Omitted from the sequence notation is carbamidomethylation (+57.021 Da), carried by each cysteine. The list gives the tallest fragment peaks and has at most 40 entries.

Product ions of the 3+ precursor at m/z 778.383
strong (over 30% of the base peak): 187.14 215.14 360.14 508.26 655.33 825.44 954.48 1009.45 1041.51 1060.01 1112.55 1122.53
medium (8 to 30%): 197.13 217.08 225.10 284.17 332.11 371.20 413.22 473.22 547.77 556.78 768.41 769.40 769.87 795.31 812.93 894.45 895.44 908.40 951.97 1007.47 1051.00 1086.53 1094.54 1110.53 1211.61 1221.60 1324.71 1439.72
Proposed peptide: LTSEDYGKDLVASEGLFHSHK - secure
Theoretical neutral mass: 2332.1335 Da
Intensity explained: 84%
Backbone bonds with an ion: 16 of 20
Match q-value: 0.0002
Taxon: Homo sapiens
Termini: one end was not made by the enzyme
Assignments: {"a(2)": 187.14, "b(2)-H2O": 197.13, "b(2)": 215.14, "internal-SE": 217.08, "internal-HS": 225.10, "internal-SED": 332.11, "y(3)": 371.20, "y(7)++": 413.22, "y(4)": 508.26, "y(10)-H2O++": 547.77, "y(10)++": 556.78, "y(5)": 655.33, "y(6)": 768.41, "y(15)++": 812.93, "y(7)": 825.44, "y(16)++": 894.45, "y(17)++": 951.97, "y(8)": 954.48, "b(9)": 1009.45, "y(9)": 1041.51, "y(19)-H2O++": 1051.00, "y(19)++": 1060.01, "y(10)-H2O": 1094.54, "y(20)++": 1110.53, "y(10)": 1112.55, "b(10)": 1122.53, "y(11)": 1211.61, "b(11)": 1221.60, "y(12)": 1324.71, "y(13)": 1439.72}

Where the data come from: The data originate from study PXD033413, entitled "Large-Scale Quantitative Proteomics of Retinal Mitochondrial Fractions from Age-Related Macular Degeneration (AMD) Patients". Species: Homo sapiens. Recorded for this sample: material: retinal pigment epithelium, organelle-enriched fraction; clinical group: early AMD (Minnesota Grading System stage 2). The enzyme used for digestion was trypsin. Acquisition was done on Orbitrap Fusion Lumos.